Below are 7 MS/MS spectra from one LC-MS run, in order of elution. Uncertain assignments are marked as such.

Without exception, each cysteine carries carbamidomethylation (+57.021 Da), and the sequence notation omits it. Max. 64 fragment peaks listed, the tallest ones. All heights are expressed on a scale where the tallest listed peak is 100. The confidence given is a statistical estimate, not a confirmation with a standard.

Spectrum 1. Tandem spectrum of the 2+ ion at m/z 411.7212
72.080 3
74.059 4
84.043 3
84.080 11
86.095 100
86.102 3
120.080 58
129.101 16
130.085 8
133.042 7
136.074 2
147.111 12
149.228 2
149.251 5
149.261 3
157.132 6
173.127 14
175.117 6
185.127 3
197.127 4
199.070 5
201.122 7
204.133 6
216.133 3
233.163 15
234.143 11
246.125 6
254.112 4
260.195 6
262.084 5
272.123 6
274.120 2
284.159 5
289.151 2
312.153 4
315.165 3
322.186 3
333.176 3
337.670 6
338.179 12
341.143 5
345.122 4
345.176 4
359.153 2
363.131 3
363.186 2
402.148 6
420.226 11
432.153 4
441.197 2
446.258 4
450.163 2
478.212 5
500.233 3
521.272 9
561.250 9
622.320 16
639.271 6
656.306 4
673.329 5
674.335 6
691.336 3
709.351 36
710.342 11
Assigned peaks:
mz,ion
86.095,L/I immonium
709.351,y(6)
129.101,y(1)-H2O
622.320,y(5)
173.127,a(2)
147.111,y(1)
84.080,K-NH3 immonium
420.226,y(3)
521.272,y(4)
130.085,y(1)-NH3
133.042,C(cam) immonium
201.122,b(2)
260.195,y(2)
246.125,int. CI-CO
262.084,int. TC
284.159,b(3)-H2O
345.122,int. TTC-H2O
74.059,T immonium
363.131,int. TTC
691.336,y(6)-H2O
450.163,int. STTC
274.120,int. CI
Call: ISTTCIK, probability 0.98
Bonds covered: 6 of 6
Measured neutral mass: 821.428 Da

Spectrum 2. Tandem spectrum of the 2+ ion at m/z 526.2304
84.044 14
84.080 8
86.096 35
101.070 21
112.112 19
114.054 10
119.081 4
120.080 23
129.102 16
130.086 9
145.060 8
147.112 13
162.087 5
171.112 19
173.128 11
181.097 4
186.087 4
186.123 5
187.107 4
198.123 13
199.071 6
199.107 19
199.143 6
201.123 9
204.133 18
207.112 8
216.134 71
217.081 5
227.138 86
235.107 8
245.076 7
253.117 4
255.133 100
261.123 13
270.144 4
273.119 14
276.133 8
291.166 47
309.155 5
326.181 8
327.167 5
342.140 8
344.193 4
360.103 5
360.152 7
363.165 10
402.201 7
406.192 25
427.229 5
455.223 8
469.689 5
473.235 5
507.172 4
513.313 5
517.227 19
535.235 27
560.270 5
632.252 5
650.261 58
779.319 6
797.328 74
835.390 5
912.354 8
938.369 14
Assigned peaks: nothing assigned
Call: not identified
Measured neutral mass: 1050.446 Da

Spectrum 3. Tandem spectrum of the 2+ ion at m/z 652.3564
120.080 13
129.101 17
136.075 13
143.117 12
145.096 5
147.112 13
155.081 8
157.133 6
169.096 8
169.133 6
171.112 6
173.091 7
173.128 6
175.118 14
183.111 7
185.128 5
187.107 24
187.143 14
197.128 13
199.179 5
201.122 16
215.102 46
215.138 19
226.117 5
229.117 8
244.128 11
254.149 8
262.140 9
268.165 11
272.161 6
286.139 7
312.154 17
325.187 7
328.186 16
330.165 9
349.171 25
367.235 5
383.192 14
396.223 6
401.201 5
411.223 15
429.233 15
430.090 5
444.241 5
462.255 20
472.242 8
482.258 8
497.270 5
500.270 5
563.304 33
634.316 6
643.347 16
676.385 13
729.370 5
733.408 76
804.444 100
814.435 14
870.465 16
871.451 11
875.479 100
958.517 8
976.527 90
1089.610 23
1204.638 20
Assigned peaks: nothing assigned
Call: no confident match
Measured neutral mass: 1302.698 Da

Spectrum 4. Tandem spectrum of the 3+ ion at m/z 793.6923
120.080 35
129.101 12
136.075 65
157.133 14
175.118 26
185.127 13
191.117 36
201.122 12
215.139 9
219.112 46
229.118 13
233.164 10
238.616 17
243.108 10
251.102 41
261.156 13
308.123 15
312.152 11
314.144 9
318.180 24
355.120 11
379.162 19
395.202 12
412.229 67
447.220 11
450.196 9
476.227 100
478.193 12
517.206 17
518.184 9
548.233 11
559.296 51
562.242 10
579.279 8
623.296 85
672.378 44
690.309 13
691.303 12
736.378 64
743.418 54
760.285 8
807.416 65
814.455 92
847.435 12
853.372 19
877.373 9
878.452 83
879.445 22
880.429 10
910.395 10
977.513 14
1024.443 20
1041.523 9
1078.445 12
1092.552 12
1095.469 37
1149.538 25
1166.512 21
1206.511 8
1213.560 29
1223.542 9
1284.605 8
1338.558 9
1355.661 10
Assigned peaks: nothing assigned
Call: no peptide assigned
Measured neutral mass: 2378.055 Da

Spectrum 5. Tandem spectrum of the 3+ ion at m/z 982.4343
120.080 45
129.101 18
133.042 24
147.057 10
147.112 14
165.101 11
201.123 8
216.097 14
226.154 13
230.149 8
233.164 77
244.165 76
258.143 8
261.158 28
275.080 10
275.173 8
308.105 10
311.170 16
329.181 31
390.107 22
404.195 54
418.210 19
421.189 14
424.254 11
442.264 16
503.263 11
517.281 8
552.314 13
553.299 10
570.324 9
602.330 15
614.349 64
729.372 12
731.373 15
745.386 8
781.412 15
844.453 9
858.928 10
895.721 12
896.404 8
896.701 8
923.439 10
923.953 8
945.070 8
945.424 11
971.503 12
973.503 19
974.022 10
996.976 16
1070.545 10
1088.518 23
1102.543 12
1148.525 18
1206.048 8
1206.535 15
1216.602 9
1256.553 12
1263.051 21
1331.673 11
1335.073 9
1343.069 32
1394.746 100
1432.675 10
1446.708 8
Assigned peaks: nothing assigned
Call: unassigned
Measured neutral mass: 2944.281 Da

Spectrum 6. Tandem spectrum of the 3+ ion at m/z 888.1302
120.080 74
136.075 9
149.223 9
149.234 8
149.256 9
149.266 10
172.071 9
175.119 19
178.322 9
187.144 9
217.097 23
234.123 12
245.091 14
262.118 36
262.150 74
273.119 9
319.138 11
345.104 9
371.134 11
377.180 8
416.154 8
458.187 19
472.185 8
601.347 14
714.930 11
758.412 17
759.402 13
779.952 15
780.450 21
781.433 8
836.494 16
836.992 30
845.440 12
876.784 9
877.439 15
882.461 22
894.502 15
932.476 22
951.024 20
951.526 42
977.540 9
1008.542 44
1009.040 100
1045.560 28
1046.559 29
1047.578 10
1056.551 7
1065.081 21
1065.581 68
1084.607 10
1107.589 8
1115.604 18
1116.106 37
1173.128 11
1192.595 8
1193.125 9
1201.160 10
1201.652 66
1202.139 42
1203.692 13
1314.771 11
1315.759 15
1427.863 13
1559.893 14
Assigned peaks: nothing assigned
Call: unknown
Measured neutral mass: 2661.369 Da

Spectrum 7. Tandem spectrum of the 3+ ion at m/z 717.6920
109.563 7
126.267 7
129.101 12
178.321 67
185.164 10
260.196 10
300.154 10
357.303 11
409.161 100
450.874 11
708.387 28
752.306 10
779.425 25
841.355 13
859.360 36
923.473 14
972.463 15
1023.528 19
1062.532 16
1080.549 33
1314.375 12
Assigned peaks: nothing assigned
Call: not identified
Measured neutral mass: 2150.054 Da

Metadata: Sampled organism(s): Methanococcus maripaludis. The study identifies proteins that interact with the nickel metallochaperones HypA and HypB in the methanogen Methanococcus maripaludis. Strep-tagged HypA or HypB was overexpressed in M. maripaludis and affinity purified, and co-purifying proteins were identified by LC-MS/MS. The sample: material: Strep-Tactin affinity-purified protein complexes. Digestion was done with trypsin. Data acquired on Orbitrap Fusion Lumos.